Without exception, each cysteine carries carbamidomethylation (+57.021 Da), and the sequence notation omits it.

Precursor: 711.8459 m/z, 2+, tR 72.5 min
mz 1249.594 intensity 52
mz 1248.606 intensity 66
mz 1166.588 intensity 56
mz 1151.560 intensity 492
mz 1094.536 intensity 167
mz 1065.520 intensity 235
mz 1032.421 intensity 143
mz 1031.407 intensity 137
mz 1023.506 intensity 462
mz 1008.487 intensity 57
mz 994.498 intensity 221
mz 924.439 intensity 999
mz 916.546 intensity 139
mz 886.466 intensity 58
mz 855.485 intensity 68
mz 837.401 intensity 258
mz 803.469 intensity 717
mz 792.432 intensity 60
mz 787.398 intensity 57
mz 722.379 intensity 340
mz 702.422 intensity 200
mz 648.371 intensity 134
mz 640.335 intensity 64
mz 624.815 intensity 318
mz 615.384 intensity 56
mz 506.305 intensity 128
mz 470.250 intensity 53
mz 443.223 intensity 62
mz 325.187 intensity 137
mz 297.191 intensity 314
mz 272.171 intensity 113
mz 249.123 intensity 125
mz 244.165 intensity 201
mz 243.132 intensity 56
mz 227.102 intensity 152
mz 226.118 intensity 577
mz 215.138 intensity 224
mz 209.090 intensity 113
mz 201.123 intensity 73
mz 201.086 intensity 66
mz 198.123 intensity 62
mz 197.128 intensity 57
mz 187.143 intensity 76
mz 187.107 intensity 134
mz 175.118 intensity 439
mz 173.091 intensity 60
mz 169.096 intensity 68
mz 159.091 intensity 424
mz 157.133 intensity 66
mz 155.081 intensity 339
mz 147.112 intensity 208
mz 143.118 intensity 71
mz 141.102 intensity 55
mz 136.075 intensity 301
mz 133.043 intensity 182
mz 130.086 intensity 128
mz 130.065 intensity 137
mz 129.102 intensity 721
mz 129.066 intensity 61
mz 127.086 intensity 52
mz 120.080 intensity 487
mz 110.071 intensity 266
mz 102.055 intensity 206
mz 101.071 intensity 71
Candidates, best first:
#1 SSPGAVSDSEAFLR - 0.99
Chemical formula: C60H95N17O23 | Calculated monoisotopic mass: 1421.6787 Da | Source protein: XPO7 (MEDL_37701, A0A8S3T0P3) | Precursor neutral mass: 1421.677 Da
Ions assigned:
  924.44 y8
  226.12 int(PGA)
  1151.56 y11
  120.08 imm(F)
  1023.51 y9
  175.12 y1
  722.38 y6
  624.82 y12²⁺
  837.40 y7
  102.06 imm(E)
  1094.54 y10
  325.19 int(PGAV)
  506.31 y4
  1248.61 y12

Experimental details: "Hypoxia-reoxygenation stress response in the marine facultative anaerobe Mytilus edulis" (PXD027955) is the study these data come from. Sample organism: Mytilus edulis. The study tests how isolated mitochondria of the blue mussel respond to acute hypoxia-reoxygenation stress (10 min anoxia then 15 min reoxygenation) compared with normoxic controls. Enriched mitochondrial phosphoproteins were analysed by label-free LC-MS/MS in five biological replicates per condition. Experimental condition: material: digestive gland mitochondria; extract: phosphoprotein enrichment; treatment: normoxic control. Proteins were cut into peptides with trypsin. The mass spectrometer was Q Exactive.